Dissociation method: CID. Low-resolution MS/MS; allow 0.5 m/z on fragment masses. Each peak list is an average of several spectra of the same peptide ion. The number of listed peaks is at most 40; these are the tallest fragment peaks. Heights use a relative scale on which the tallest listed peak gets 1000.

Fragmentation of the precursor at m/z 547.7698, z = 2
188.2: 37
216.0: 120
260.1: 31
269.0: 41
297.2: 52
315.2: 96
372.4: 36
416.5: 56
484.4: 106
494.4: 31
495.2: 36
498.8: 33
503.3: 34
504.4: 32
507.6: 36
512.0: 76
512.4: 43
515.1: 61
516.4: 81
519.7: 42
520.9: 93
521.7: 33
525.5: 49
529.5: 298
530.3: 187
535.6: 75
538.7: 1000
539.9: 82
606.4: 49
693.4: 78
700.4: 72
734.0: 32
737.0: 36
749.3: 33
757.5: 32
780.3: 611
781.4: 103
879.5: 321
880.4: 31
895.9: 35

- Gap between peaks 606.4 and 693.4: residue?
  Observed 87.0, residue mass 87.0, matched to serine (S).

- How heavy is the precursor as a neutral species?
  (m/z − 1.00728) × 2 = 1093.525 Da.

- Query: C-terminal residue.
  It is lysine (K).

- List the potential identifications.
  1) NTVSSSSGDLK [high]

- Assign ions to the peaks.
  188.2 [a(2)]; 216.0 [b(2)]; 297.2 [b(3)-H2O]; 315.2 [b(3)]; 538.7 [precursor-H2O(2+)]; 606.4 [y(6)]; 693.4 [y(7)]; 780.3 [y(8)]; 781.4 [y(8) M+1]; 879.5 [y(9)]; 880.4 [y(9) M+1]

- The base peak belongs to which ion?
  The m/z 538.7 peak is precursor-H2O(2+), meaning the whole peptide after loss of water.

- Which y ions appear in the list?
  y6, y7, y8 and y9.

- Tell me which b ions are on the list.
  b2 and b3.